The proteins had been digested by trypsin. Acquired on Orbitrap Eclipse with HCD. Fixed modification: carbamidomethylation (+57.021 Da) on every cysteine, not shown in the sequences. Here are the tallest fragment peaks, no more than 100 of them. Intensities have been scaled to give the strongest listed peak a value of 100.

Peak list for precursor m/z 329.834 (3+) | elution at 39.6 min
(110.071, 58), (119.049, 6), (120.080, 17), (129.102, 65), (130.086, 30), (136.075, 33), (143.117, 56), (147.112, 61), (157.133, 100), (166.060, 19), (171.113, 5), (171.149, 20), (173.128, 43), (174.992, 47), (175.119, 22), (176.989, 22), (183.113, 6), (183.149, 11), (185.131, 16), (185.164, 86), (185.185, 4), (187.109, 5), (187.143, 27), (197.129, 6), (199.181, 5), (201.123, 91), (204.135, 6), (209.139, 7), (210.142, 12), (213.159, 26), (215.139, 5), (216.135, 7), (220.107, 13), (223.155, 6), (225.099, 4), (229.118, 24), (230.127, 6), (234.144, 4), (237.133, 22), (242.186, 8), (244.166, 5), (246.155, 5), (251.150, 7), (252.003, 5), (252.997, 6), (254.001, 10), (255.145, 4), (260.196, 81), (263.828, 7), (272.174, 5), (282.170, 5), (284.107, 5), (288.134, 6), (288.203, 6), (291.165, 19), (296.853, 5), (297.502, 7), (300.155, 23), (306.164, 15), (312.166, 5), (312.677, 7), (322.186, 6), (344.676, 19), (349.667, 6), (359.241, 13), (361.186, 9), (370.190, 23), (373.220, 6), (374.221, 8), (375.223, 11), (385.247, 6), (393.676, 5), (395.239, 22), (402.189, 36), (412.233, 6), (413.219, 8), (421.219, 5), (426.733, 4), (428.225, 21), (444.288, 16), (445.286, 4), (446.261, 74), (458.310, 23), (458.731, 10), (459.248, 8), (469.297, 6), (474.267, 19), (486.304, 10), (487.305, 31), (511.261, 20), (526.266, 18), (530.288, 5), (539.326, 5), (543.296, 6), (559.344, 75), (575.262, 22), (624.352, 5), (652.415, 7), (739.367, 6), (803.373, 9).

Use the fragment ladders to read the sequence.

For the precursor at m/z 329.834 in charge state 3+, the neutral mass is 986.480 Da.

Series: y; read from: C-terminus; start: water plus a proton (19.018):
y1 147.112: +128.094 = K
y2 204.135: +57.023 = G
y3 291.165: +87.030 = S
y4 428.225: +137.060 = H
y5 575.262: +147.037 = M(+15.99)
y7 803.373: +228.111 = tentatively D + L/I, or E + V, or M + P, order unknown
Remaining mass between the last y ion and MH+: 184.11 = tentatively A + L/I, order unknown

We read the b series from the N-terminus, starting from a proton (1.007):
b2 185.131: +184.124 = tentatively A + L/I, order unknown
b3 300.155: +115.024 = D

Between the cleavages of b 300.155 and y 575.262, by the precursor mass: 113.08 = L/I

What the steps support is (184.124 Da)DLM(+15.99)HSGK; they leave the rest open. Leu and Ile weigh the same, so both are written L.

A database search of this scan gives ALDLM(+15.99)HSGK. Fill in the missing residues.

AL accounts for the 184.124 gap (calc. 184.121).
Whole peptide: calculated 986.486 Da, measured 986.480.

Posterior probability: 99%
Peak annotations:
* 110.071 = Imm-H
* 129.102 = y1-H2O
* 130.086 = y1-NH3
* 147.112 = y1
* 157.133 = a2
* 185.131 = b2
* 187.109 = y2-NH3
* 204.135 = y2
* 288.134 = y5^2
* 291.165 = y3
* 300.155 = b3
* 312.677 = y6-CH4SO^2
* 344.676 = y6^2
* 370.190 = y7-CH4SO^2
* 393.676 = y7-NH3^2
* 402.189 = y7^2
* 426.733 = y8-CH4SO^2
* 428.225 = y4
* 458.731 = y8^2
* 511.261 = y5-CH4SO
* 575.262 = y5
* 803.373 = y7